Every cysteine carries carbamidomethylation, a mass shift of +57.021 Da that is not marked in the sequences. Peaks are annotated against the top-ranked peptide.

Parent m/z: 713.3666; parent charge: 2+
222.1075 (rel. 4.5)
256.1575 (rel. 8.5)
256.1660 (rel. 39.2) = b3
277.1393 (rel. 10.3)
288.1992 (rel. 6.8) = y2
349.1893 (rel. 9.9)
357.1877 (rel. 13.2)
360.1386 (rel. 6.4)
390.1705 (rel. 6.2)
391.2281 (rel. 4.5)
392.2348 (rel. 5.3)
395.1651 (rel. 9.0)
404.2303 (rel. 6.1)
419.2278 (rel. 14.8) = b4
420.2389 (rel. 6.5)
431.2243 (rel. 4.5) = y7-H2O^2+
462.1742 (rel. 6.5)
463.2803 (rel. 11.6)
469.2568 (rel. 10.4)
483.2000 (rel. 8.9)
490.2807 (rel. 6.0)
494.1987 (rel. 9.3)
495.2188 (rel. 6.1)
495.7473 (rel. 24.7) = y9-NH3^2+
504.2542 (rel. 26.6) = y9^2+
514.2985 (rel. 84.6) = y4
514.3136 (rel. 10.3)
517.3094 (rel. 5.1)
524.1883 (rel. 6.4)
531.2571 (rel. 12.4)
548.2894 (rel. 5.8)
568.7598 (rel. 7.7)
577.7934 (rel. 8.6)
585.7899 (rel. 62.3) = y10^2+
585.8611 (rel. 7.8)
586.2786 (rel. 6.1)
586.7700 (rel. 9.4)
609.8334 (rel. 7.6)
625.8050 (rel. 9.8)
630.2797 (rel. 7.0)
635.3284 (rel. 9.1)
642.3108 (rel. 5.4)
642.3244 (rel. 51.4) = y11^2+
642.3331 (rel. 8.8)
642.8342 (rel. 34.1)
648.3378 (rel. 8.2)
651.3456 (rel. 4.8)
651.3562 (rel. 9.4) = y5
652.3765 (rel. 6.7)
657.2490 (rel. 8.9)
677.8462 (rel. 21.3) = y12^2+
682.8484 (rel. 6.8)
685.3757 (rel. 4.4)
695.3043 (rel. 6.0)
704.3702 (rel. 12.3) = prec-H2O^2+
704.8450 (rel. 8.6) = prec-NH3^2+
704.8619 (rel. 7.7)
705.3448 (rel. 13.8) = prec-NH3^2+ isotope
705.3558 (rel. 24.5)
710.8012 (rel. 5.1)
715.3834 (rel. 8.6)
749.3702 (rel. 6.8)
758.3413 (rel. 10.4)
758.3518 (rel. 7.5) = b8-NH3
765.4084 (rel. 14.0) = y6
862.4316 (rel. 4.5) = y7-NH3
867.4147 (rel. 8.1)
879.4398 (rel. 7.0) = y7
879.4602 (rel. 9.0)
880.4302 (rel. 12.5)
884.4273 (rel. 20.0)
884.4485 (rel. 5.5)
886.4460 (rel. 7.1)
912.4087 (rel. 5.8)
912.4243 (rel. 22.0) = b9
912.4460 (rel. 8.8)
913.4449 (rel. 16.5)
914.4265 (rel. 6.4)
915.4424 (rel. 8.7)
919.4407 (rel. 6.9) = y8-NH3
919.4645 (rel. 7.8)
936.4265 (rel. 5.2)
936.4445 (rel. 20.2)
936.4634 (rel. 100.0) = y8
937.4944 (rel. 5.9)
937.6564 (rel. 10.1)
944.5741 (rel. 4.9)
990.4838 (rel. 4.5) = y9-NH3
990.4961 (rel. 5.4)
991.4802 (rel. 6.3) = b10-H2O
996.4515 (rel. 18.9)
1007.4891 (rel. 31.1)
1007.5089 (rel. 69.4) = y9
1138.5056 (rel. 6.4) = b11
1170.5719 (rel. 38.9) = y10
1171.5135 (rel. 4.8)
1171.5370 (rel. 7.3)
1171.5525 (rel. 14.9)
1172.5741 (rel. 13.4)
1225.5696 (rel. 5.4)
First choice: AALYAGNNHPEIR
Probability correct: 0.99
Molecular formula: C62H96N20O19
Theoretical neutral mass: 1424.7161 Da
Matched intensity: 49%
Backbone bonds with an ion: 10 of 12
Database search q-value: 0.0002
Protein match: Ketoisovalerate oxidoreductase subunit VorA (NEF87_002289, A0ABY6HU73)
Species: Candidatus Lokiarchaeum
Precursor neutral mass: 1424.719 Da
Order taken from the database: P10-E11, I12-R13

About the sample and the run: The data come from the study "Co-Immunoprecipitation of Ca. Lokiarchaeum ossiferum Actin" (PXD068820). The sample derives from Candidatus Lokiarchaeum ossiferum. Cleaved with trypsin. The mass spectrometer used for acquisition was timsTOF HT.